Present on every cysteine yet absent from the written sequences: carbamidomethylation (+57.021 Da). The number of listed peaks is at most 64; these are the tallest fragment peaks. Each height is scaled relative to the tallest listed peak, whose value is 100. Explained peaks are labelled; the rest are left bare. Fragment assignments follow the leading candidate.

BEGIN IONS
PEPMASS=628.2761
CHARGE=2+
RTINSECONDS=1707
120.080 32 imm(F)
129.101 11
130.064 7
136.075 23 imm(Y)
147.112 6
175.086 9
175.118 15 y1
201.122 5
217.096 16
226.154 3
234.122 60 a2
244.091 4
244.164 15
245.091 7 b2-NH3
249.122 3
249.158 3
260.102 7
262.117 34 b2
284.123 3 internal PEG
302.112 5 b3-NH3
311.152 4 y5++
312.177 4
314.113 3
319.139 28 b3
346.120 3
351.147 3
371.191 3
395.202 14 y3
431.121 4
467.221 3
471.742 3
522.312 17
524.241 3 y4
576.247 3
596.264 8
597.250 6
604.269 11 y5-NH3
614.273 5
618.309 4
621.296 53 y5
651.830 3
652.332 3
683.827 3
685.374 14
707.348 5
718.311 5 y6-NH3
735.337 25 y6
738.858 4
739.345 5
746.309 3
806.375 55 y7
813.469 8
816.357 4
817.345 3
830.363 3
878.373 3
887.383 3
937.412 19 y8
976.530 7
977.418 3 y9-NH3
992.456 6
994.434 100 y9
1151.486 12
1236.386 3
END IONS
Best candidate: NFGMANPEGYR, probability 99%
Mods: none; Formula: C54H78N16O17S; Calculated mass: 1254.5452 Da; Error: -6.0 ppm; Backbone bonds with an ion: 8 of 10; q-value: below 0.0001; Protein match: Acetyl-coenzyme A carboxylase carboxyl transferase subunit alpha (accA, A5FNY7); Taxon: Flavobacterium johnsoniae; Neutral mass: 1254.538 Da
Likely interfering peptide: QLENEYAGIQGDM(ox)AYKYPIHR, 4+, precursor 628.80. Ions: y2 312.177, b3 371.191, y4 522.312, b5 614.273, y5 685.374, y6 813.469, y7 976.530

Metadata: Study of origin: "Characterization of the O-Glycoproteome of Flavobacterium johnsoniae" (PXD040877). Source species: Flavobacterium johnsoniae UW101. Sample details: strain: UW101; material: soluble fraction; extract: SDS-PAGE gel bands, trypsin digest. The sample was digested using trypsin. MS/MS acquired on Orbitrap Fusion Lumos.